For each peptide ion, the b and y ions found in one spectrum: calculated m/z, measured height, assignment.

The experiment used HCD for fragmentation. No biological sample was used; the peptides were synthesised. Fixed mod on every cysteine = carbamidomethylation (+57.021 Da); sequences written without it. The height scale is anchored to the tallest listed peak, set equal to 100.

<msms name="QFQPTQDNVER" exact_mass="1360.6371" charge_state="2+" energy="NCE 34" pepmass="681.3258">
<peak_mz>175.119 276.134 304.162 403.230 404.193 479.733 501.246 517.273 617.297 632.300 760.358 861.406 958.459 1086.517 1233.586</peak_mz>
<height>14 12 4 2 9 7 1 17 1 10 8 12 100 13 2</height>
<label>"y1" "b2" "y2" "y3" "b3" "y8^2" "b4" "y4" "y10^2" "y5" "y6" "y7" "y8" "y9" "y10"</label>
</msms>

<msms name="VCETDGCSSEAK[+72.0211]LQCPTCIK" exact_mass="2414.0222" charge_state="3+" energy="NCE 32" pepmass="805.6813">
<peak_mz>147.113 260.197 389.149 510.254 662.245 710.352 778.359 797.384 909.308</peak_mz>
<height>100 34 5 1 23 8 10 5 14</height>
<label>"y1" "y2" "b3" "y8^2" "b6" "y11^2" "y6" "y13^2" "b8"</label>
</msms>

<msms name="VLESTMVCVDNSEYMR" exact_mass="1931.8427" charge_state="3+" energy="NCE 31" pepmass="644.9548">
<peak_mz>175.119 213.160 306.159 342.202 400.174 429.234 469.223 530.282 598.265 661.323 685.297 760.391 799.340 914.367 920.422 1013.436 1019.490 1173.466 1248.560 1272.535</peak_mz>
<height>53 100 9 10 2 3 18 7 21 15 19 12 31 32 3 18 6 14 1 3</height>
<label>"y1" "b2" "y2" "b3" "y6^2" "b4" "y3" "b5" "y4" "b6" "y5" "b7" "y6" "y7" "b8" "y8" "b9" "y9" "b11" "y10"</label>
</msms>

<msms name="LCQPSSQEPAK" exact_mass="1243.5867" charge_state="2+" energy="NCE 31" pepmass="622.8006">
<peak_mz>147.113 218.150 274.122 315.203 402.181 422.214 444.245 486.243 566.259 572.304 659.336 673.297 746.368 843.421 930.399 971.479</peak_mz>
<height>20 7 49 23 10 9 7 2 4 3 10 1 8 100 1 12</height>
<label>"y1" "y2" "b2" "y3" "b3" "y8^2" "y4" "y9^2" "y10^2" "y5" "y6" "b6" "y7" "y8" "b8" "y9"</label>
</msms>

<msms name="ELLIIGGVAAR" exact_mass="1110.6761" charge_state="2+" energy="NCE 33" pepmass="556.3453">
<peak_mz>175.119 243.134 246.156 317.193 356.218 469.302 473.283 530.305 643.389 756.473 869.557</peak_mz>
<height>26 60 3 4 33 7 14 83 100 45 26</height>
<label>"y1" "b2" "y2" "y3" "b3" "b4" "y5" "y6" "y7" "y8" "y9"</label>
</msms>

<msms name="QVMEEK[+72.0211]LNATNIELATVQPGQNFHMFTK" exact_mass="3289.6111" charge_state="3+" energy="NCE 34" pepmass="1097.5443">
<peak_mz>147.113 228.134 248.160 359.175 395.229 488.217 522.755 526.269 555.263 558.274 603.790 608.798 617.260 663.328 722.361 810.397 817.376 924.440 930.460 1044.503 1052.498 1109.520 1115.540 1206.572 1216.588 1330.631 1334.631 1337.687 1433.699 1448.702 1534.747 1605.784 1718.868 1847.911</peak_mz>
<height>5 37 6 7 11 9 2 8 2 7 10 3 7 19 7 11 13 10 8 5 2 11 6 100 5 4 8 2 9 2 15 10 6 5</height>
<label>"y1" "b2" "y2" "b3" "y3" "b4" "b8^2" "y4" "y9^2" "b9^2" "y10^2" "b10^2" "b5" "y5" "b12^2" "y6" "b6" "y7" "b7" "b8" "y8" "y9" "b9" "y10" "b10" "b11" "y11" "y23^2" "y12" "b25^2" "y13" "y14" "y15" "y16"</label>
</msms>

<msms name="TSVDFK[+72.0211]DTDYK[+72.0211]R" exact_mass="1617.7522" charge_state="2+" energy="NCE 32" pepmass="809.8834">
<peak_mz>175.119 189.087 288.155 375.235 403.182 535.262 538.298 550.251 608.796 653.325 715.844 750.367 754.373 865.394 869.400 1069.516 1216.584 1244.532 1331.611 1430.680 1444.648 1517.712</peak_mz>
<height>32 66 3 16 38 5 37 4 10 16 1 3 42 1 100 65 41 1 58 10 1 1</height>
<label>"y1" "b2" "b3" "y2" "b4" "y7^2" "y3" "b5" "y8^2" "y4" "y10^2" "b6" "y5" "b7" "y6" "y7" "y8" "b10" "y9" "y10" "b11" "y11"</label>
</msms>

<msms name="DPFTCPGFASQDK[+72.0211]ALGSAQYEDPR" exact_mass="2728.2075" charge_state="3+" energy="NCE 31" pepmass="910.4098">
<peak_mz>175.119 213.087 272.172 360.155 461.203 516.241 679.305 703.849 718.286 775.308 797.846 807.363 904.427 965.432 977.961 1022.454 1135.538 1172.015 1278.055 1523.647</peak_mz>
<height>16 6 100 7 7 3 4 3 2 1 1 5 1 8 1 15 8 2 1 1</height>
<label>"y1" "b2" "y2" "b3" "b4" "y4" "y5" "y12^2" "b6" "b7" "b14^2" "y6" "y16^2" "y8" "y17^2" "y9" "y10" "b21^2" "b23^2" "b13"</label>
</msms>

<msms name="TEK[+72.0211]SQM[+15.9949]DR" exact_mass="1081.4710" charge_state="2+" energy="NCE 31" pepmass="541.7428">
<peak_mz>175.119 231.098 290.146 397.173 426.698 431.214 437.181 491.219 518.246 565.240 652.272 852.388 981.431</peak_mz>
<height>42 71 17 6 46 22 28 12 6 11 100 98 7</height>
<label>"y1" "b2" "y2" "b6^2" "y6^2" "b3" "y3" "y7^2" "b4" "y4" "y5" "y6" "y7"</label>
</msms>

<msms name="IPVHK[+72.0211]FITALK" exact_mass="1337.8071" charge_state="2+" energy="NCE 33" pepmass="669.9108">
<peak_mz>147.113 211.144 260.197 310.213 331.234 397.732 432.282 447.271 454.274 504.797 515.308 540.316 545.366 564.842 613.369 647.388 692.434 794.456 892.550 907.540 1008.588 1029.609 1079.625 1128.678 1192.709 1225.730</peak_mz>
<height>40 26 24 4 13 3 15 8 2 6 68 3 6 15 100 11 23 30 33 13 6 46 26 24 6 11</height>
<label>"y1" "b2" "y2" "b3" "y3" "b6^2" "y4" "b4" "b7^2" "b8^2" "y8^2" "b9^2" "y5" "y9^2" "y10^2" "b5" "y6" "b6" "y7" "b7" "b8" "y8" "b9" "y9" "b10" "y10"</label>
</msms>

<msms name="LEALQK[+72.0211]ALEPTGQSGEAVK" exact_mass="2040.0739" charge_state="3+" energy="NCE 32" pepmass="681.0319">
<peak_mz>147.113 159.113 243.134 295.661 314.171 317.218 359.690 378.219 413.737 427.255 446.261 470.279 487.251 503.282 534.800 555.314 590.314 608.314 662.361 718.373 726.391 755.430 775.394 798.417 807.920 826.467 864.462 876.442 939.551 973.495 1068.594 1102.537 1286.659</peak_mz>
<height>53 3 56 1 21 3 1 21 5 25 7 8 100 18 6 10 21 9 3 10 1 16 20 3 2 14 1 9 5 59 13 5 3</height>
<label>"y1" "y3^2" "b2" "y6^2" "b3" "y3" "y7^2" "b6^2" "b7^2" "b4" "y4" "b8^2" "y10^2" "y5" "b9^2" "b5" "y6" "y12^2" "b12^2" "y7" "b13^2" "b6" "y8" "b15^2" "y15^2" "b7" "y16^2" "y9" "b8" "y10" "b9" "y11" "y13"</label>
</msms>